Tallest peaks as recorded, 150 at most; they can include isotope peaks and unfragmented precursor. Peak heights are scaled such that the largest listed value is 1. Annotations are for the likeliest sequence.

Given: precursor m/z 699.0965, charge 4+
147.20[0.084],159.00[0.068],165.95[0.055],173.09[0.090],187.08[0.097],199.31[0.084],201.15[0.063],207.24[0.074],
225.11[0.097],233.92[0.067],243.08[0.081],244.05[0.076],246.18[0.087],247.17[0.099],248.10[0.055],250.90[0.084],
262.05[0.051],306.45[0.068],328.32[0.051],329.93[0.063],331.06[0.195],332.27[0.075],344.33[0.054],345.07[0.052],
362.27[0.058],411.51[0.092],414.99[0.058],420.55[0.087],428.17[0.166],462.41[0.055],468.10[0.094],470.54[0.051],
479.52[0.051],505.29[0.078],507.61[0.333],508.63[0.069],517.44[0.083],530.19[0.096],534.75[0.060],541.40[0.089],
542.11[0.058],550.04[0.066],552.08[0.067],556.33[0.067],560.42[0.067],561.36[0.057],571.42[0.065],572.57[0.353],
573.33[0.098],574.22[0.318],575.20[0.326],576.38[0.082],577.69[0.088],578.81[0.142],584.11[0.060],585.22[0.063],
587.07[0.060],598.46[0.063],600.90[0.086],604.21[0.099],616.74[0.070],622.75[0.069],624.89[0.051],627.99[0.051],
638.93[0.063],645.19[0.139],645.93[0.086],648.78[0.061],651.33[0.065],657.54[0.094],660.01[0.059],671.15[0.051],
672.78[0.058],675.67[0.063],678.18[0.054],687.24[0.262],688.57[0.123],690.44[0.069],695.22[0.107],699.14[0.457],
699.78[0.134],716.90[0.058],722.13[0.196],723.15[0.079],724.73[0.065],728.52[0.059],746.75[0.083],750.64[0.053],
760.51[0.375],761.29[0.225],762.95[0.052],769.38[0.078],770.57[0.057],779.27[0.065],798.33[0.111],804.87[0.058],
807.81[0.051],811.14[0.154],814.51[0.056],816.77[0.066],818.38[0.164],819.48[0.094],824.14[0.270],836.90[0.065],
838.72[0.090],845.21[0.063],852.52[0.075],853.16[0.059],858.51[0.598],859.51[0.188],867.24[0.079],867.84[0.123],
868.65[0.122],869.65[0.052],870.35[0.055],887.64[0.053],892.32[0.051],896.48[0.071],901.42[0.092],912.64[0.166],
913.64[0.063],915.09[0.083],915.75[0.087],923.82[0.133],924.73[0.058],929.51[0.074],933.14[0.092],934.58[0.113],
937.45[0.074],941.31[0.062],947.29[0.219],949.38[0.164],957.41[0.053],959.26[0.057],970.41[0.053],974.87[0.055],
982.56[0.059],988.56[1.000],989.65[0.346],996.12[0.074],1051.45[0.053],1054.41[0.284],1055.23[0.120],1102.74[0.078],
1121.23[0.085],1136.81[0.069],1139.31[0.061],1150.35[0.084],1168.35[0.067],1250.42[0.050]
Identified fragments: 331.06 (y3 +PSK) | 574.22 (y6 +GGE) | 687.24 (y7 +I) | 818.38 (y8 +M) | 947.29 (y9 +E) | 949.38 (b9) | 695.22 (b13^2+) | 867.84 (b16^2+ +EQS) | 923.82 (b17^2+ +I) | 988.56 (b18^2+ +E) | 1054.41 (b19^2+ +M) | 858.51 (b16-18^2+) | 824.14 (y15^2+ or b15^2+) | 819.48 (y8 13C)
Proposed sequence: AYGVAGHRHTPEIEQSIEMIGGEPSK (confident)
Molecular formula: C120H189N35O40S
Backbone bonds with an ion: 8 of 25
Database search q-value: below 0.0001
Organism: Filifactor alocis

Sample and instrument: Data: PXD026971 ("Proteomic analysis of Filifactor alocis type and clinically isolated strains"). The specimen is from Filifactor alocis. Sample details: material: cells; medium: fastidious anaerobe agar; time: 3 days; extract: tryptic digest (PreOmics iST). Protease: trypsin. Acquisition: HCD on Orbitrap Fusion. Fragment tolerance: 0.5 m/z.